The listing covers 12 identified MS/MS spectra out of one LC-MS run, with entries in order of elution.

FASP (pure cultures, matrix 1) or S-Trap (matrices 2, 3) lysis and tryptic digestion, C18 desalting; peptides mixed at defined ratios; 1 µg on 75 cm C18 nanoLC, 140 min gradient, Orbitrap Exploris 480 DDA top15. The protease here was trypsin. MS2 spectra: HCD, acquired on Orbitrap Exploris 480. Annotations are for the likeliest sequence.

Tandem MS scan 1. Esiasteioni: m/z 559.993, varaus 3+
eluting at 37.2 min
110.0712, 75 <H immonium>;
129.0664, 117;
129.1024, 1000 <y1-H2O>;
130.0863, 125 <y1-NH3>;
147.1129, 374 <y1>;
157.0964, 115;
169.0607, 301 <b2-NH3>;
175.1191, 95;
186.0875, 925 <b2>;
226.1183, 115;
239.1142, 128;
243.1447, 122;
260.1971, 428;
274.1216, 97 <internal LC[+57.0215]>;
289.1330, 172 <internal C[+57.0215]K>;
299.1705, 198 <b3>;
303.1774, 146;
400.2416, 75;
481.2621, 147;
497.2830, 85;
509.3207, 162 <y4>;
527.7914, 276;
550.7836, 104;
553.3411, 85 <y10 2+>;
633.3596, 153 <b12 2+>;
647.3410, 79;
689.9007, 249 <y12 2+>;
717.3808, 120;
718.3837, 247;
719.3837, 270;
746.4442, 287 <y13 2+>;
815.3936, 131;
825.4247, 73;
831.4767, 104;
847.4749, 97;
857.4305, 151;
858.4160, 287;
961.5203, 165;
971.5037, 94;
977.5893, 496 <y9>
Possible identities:
  GQILC[+57.0215]KPGSVKPHKK as its M+1 isotope (confidence 0.99)

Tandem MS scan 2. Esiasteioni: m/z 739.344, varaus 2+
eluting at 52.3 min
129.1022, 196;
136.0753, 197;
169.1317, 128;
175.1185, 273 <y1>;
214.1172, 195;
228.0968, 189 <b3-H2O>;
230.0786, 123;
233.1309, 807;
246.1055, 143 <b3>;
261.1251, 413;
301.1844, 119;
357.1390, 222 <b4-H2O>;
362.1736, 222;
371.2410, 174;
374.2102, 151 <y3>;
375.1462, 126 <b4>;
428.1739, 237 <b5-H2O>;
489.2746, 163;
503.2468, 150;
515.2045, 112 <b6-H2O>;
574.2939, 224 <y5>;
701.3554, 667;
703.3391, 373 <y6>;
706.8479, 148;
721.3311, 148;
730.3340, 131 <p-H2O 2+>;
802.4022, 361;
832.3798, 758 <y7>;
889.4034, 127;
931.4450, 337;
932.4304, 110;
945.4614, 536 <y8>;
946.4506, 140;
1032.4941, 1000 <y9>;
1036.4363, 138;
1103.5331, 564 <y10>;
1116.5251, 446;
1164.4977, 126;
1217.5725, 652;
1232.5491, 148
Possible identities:
  SGTEASLEEAEQAR (confidence 0.90)

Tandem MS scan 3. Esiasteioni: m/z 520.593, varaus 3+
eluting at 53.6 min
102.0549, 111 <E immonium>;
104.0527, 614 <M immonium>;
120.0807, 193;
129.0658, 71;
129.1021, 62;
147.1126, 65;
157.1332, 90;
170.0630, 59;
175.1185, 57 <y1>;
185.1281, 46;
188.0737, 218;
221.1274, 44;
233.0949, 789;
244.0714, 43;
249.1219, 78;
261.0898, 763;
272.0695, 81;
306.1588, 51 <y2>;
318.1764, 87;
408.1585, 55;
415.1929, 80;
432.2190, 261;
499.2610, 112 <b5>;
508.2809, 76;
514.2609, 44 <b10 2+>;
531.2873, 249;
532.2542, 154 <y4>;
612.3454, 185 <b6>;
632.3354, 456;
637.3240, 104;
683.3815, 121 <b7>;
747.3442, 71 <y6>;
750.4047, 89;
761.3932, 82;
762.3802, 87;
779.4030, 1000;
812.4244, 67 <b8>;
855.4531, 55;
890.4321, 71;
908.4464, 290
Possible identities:
  RAVDGLAENTPEMR as its M+1 isotope (confidence 0.95)

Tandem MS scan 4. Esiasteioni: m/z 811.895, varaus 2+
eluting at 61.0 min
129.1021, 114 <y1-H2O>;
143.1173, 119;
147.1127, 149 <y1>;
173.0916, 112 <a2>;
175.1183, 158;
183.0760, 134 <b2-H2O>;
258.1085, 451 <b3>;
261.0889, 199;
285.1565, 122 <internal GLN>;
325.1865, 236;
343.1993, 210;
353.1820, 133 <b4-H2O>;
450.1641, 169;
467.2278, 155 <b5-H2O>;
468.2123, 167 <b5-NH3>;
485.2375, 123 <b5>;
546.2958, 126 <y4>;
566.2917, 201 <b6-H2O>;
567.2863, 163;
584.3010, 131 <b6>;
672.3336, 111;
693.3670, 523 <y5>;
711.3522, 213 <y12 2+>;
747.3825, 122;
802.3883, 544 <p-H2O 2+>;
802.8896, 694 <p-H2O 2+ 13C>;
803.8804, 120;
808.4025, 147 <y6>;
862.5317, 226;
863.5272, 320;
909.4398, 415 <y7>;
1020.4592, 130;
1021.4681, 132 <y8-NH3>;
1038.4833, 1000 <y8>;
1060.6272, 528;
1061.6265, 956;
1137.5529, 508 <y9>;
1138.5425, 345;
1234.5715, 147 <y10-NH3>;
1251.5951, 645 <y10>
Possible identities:
  EAGLNVETDFRNEK as its M+1 isotope (confidence 0.99)

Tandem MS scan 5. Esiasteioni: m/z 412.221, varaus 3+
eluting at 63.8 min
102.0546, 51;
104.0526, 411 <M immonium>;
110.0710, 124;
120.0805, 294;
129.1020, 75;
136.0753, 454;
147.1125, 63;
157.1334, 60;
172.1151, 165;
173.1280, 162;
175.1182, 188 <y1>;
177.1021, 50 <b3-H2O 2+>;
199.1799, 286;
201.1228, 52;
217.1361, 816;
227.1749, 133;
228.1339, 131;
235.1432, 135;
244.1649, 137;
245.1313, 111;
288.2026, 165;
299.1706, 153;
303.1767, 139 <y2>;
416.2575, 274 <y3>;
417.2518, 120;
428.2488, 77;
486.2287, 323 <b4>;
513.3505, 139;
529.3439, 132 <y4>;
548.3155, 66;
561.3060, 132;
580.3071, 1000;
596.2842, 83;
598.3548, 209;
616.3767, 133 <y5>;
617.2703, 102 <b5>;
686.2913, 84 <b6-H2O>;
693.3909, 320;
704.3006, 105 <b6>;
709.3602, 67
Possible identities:
  RDVDMSLLQR as its M+2 isotope (confidence 0.99)

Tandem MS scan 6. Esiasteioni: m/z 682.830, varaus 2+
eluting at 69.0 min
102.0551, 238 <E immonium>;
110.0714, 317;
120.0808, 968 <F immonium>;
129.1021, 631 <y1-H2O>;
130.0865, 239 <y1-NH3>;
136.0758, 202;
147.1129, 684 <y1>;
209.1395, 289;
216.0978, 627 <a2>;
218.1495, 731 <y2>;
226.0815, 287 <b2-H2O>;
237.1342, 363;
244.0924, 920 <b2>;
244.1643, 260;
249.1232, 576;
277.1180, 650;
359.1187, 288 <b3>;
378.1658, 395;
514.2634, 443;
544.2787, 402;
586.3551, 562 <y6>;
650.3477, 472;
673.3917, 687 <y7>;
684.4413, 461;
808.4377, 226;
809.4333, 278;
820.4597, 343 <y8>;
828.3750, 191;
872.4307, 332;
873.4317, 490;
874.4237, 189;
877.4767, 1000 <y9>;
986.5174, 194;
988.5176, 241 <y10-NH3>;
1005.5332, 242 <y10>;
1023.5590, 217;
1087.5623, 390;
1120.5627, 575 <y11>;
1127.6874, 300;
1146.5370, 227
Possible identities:
  NEDQGFSPASLAK as its M+1 isotope (confidence 0.99)

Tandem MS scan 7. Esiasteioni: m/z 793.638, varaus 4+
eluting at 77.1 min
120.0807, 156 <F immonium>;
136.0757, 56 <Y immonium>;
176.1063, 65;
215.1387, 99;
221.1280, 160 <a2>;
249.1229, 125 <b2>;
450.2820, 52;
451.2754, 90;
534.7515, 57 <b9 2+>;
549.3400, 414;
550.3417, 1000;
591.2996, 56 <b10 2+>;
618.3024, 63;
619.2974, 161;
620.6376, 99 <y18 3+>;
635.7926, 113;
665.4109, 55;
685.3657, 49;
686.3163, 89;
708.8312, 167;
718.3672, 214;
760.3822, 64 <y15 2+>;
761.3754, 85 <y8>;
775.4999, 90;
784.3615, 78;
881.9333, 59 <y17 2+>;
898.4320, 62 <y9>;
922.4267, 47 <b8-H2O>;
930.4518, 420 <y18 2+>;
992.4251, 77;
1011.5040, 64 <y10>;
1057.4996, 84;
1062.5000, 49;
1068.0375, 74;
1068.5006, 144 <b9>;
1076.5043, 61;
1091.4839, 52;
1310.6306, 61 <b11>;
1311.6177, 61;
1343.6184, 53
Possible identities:
  FTLDGKDYQLEPNENGVTHLHGGSDNIAK as its M+2 isotope (confidence 0.90)

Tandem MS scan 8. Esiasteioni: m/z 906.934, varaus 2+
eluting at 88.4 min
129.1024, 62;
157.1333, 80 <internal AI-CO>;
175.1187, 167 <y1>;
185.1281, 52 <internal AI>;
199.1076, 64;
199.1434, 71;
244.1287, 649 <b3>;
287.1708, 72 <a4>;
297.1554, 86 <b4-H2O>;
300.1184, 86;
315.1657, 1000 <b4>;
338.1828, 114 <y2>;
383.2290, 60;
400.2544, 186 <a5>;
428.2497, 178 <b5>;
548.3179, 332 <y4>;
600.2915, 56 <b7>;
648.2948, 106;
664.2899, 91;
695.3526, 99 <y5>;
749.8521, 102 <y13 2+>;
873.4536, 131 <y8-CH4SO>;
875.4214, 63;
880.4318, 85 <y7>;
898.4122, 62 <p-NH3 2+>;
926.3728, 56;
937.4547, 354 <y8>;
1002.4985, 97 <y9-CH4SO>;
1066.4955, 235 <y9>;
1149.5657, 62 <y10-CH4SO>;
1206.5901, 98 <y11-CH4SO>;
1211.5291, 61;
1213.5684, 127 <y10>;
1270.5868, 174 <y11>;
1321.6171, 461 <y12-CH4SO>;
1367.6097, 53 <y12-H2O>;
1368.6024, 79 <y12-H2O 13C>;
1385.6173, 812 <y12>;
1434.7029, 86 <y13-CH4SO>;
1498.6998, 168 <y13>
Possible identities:
  SGVAIN[+0.9840]GFEGGQM[+15.9949]PIYR (confidence 0.99)

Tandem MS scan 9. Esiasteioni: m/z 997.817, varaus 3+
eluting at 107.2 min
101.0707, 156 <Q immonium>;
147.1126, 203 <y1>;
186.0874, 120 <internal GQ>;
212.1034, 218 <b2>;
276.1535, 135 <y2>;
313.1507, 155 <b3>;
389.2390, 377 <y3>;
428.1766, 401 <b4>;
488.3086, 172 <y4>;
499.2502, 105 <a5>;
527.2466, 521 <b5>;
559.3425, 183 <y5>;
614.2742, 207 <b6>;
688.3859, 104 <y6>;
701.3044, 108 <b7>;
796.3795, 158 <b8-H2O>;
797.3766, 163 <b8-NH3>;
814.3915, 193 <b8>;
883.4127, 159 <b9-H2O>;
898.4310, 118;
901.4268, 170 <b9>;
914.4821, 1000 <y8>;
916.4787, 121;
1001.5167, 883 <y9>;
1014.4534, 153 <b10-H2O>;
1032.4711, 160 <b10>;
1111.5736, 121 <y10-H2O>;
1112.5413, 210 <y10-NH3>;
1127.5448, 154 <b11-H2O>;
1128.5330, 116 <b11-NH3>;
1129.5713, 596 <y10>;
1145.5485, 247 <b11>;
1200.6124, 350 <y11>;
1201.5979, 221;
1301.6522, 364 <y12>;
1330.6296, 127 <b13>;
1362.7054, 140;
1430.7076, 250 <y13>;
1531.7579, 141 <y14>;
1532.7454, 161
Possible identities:
  PNTDVSSLSMLGQQTETAQSPEEAVLEK as its M+2 isotope (confidence 0.98)

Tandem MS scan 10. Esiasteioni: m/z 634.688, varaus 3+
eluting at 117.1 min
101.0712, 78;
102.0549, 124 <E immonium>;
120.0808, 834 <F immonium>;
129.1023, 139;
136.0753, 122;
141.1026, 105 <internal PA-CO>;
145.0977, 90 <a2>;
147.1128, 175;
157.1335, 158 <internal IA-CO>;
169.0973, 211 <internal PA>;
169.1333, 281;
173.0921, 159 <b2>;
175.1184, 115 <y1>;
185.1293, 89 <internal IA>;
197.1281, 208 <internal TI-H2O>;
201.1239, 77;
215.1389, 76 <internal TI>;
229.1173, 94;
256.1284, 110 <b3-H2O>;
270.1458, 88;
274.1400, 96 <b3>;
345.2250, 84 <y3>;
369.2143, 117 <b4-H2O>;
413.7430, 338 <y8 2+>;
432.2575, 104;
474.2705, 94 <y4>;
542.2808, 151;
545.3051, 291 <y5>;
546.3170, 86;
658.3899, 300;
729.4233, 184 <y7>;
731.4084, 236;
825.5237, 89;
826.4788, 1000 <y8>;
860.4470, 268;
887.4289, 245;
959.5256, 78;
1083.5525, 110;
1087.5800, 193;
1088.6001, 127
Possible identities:
  TATIIASGVGGFPAIAEAVR as its M+1 isotope (confidence 0.99)

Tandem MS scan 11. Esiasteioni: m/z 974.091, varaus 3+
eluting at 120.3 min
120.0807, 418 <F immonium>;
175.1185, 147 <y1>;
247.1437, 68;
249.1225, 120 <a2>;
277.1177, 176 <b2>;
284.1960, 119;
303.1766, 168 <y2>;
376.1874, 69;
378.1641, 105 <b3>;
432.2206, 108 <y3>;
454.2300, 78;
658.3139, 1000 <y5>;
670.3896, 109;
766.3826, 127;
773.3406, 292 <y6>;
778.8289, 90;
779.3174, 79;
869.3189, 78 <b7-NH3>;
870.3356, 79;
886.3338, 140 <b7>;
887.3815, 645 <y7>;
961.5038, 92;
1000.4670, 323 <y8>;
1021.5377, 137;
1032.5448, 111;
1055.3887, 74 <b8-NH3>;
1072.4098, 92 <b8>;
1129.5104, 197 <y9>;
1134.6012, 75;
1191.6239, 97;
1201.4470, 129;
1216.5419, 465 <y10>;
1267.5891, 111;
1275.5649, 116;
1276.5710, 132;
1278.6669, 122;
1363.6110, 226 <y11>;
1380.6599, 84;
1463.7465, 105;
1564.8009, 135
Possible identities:
  FETYC[+57.0215]NAWELGNAFSELNDPEEQR as its M+1 isotope (confidence 0.95)

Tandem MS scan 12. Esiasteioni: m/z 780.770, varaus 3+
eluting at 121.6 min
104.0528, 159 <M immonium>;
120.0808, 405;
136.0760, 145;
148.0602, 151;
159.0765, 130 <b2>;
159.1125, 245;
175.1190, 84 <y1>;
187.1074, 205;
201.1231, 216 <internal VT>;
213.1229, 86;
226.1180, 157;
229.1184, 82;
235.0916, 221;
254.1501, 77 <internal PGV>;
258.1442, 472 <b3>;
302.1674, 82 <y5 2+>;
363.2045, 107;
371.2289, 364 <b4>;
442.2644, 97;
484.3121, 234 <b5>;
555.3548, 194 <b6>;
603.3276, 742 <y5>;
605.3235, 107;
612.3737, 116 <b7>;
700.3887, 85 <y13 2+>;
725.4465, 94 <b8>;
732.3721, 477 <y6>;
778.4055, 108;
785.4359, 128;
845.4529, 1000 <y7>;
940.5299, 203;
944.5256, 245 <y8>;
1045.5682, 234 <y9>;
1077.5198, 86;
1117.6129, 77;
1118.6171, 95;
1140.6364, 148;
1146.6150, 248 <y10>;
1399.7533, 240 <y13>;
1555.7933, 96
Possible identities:
  SAVLLAGLNTPGVTTVIEPVMTR as its M+1 isotope (confidence 0.95)